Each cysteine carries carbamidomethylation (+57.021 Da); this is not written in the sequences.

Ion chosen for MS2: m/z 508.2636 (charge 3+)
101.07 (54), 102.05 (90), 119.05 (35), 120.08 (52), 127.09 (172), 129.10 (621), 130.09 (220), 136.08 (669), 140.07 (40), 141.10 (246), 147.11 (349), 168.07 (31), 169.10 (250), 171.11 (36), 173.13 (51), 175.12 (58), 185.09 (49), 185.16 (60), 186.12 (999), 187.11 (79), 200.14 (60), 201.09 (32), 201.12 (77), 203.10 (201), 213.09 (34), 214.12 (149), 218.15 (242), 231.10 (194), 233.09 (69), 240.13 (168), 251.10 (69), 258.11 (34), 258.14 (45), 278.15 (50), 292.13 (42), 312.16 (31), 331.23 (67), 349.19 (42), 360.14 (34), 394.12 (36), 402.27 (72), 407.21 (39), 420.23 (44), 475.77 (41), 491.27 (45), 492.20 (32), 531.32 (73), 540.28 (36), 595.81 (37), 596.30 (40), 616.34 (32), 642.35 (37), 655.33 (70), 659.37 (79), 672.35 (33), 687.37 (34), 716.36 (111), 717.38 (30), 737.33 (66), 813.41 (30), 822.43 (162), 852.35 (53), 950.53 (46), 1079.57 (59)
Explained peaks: Imm-Q (101.07); Imm-E (102.05); y1-H2O (129.10); y1-NH3 (130.09); Imm-Y (136.08); y1 (147.11); a2 (186.12); y2-H2O (200.14); internal EA (201.09); y2-NH3 (201.12); internal TE-CO (203.10); internal TE-H2O (213.09); b2 (214.12); y2 (218.15); internal TE (231.10); internal EK-H2O (240.13); internal QE (258.11); internal EK (258.14); internal YQ (292.13); y3 (331.23); internal TEE (360.14); y4 (402.27); internal KYQ (420.23); y8++ (475.77); internal YQEA (492.20); y5 (531.32); y9++ (540.28); y10-H2O++ (595.81); y10-NH3++ (596.30); y6-NH3 (642.35); y11++ (655.33); y6 (659.37); y7 (822.43); y8 (950.53); y9 (1079.57)
Likeliest peptide: NVTEEKYQEALAK (confidence 0.99)
Calculated monoisotopic mass: 1521.7675 Da; Explained intensity: 73%; From protein: Superoxide dismutase [Mn], mitochondrial (SOD2, P04179); Location: 63-75; Species: Homo sapiens; Observed mass: 1521.769 Da; Residues whose order the peaks leave open: N1-V2, T3-E4

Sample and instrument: Sample from Homo sapiens. Recorded for this sample: run type: fraction series; material: post-mortem brain tissue; clinical group: dementia; fraction: ERLIC fraction 07. These are HCD spectra.